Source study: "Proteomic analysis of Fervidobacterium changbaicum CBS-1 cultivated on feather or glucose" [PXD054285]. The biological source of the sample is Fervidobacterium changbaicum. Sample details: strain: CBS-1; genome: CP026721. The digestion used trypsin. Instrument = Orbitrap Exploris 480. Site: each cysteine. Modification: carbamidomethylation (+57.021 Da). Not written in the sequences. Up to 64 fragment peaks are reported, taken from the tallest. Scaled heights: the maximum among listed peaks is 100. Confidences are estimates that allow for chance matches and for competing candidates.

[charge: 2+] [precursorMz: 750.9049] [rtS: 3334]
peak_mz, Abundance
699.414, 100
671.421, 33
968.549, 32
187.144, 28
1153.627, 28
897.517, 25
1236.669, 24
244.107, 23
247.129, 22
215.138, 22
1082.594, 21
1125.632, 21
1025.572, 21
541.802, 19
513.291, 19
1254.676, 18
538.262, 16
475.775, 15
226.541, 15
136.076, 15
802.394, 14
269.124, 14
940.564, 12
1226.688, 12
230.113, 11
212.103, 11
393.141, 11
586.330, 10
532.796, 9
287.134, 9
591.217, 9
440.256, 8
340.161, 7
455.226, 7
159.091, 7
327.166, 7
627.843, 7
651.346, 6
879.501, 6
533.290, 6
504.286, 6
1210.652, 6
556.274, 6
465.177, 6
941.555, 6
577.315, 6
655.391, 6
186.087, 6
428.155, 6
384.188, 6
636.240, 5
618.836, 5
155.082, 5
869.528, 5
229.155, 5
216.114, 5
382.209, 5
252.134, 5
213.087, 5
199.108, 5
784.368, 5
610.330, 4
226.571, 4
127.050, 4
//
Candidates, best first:
#1 RALSGTLPTAGGATLD | very high
Modifications: none; Monoisotopic mass: 1499.7944 Da; Precursor mass error: +0.6 ppm; Share of listed intensity explained: 72%; Cleavages seen: 8 of 15; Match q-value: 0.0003; Protein: Peptidase S8 (CBS1_04240, A0ABX5QRB4); Residues: 457-472; Observed mass: 1499.795 Da; Stretches of unproven order: R1-T6, P8-T9, L15-D16
Ion assignments:
mz,ion
186.087,int. AGG
187.144,int. TL-CO
199.108,int. PT
212.103,int. TAG-H2O
215.138,int. TL
230.113,int. TAG
247.129,y2
287.134,int. TAGG
327.166,int. PTAG
384.188,int. PTAGG
440.256,b9-H2O 2+
455.226,int. PTAGGA
475.775,b10-H2O 2+
504.286,b11-H2O 2+
513.291,b11 2+
532.796,b12-H2O 2+
533.290,b12-NH3 2+
541.802,b12 2+
577.315,b13 2+
586.330,b6
618.836,b14-H2O 2+
627.843,b14 2+
671.421,a7
699.414,b7
802.394,y9
879.501,b9-H2O
897.517,b9
968.549,b10
1025.572,b11
1082.594,b12
1125.632,a13
1153.627,b13
1226.688,a14
1236.669,b14-H2O
1254.676,b14